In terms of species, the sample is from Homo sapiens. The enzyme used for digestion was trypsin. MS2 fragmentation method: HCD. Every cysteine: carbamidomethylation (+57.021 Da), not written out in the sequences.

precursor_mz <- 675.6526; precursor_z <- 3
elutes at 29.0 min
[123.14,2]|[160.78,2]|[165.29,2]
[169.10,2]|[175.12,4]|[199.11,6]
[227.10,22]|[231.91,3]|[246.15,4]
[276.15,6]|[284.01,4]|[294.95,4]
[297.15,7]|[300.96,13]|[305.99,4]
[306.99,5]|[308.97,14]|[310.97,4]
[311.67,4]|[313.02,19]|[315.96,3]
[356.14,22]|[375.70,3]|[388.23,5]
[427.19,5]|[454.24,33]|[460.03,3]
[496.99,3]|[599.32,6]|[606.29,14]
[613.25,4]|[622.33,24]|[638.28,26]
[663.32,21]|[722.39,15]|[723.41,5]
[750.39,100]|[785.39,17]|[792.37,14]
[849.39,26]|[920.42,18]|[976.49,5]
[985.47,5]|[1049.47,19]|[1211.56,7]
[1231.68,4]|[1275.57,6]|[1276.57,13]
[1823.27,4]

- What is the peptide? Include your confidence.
  REPAPAQPEEAGEGAM[Oxidation]AAAR (prob. 99%)

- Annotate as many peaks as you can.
  169.10 -> internal-PA; 175.12 -> y1; 199.11 -> internal-EP-CO; 227.10 -> internal-EP; 246.15 -> y2; 276.15 -> b5++; 297.15 -> internal-PAQ; 311.67 -> b6++; 356.14 -> internal-PEE; 375.70 -> b7++; 388.23 -> y4; 454.24 -> b4; 599.32 -> y7-CH4SO; 606.29 -> y6; 613.25 -> internal-PEEAGE; 622.33 -> b6; 638.28 -> y13++; 663.32 -> y7; 722.39 -> a7; 750.39 -> b7; 785.39 -> y9-CH4SO; 792.37 -> y8; 849.39 -> y9; 920.42 -> y10; 976.49 -> b9; 985.47 -> y11-CH4SO; 1049.47 -> y11; 1211.56 -> y13-CH4SO; 1275.57 -> y13

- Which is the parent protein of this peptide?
  EP300-interacting inhibitor of differentiation 2 (EID2, Q8N6I1), residues 32 to 51.